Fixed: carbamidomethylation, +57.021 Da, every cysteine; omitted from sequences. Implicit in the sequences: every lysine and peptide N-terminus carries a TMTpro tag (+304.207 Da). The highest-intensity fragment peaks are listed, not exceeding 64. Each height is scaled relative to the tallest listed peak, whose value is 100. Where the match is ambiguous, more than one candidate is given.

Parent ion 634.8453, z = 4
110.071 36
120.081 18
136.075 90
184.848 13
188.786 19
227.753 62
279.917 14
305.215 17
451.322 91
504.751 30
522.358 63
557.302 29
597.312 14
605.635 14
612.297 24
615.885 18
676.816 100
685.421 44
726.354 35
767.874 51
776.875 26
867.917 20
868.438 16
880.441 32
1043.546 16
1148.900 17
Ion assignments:
- b9++, 676.816
- y1, 451.322
- imm. Y, 136.075
- y2, 522.358
- b11-H2O++, 767.874
- y3, 685.421
- imm. H, 110.071
- b10++, 726.354
- b4, 880.441
- b5++, 504.751
- b2, 557.302
- b11++, 776.875
- b8++, 612.297
- tag ion, 305.215
Sequence: HDWHQTGGEVTISVYAK
P(correct): 0.90
Mods: only the fixed ones | Mass error: +6.1 ppm | Bond coverage: 10 of 16 | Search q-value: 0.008 | Neutral mass: 2535.352 Da | Order not fixed by the main ion series: H1-D2, W3-H4, T6-G8, I12-V14

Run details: Origin (species): Homo sapiens. Sample conditions: material: cells. Digest: trypsin. MS/MS fragmentation: HCD.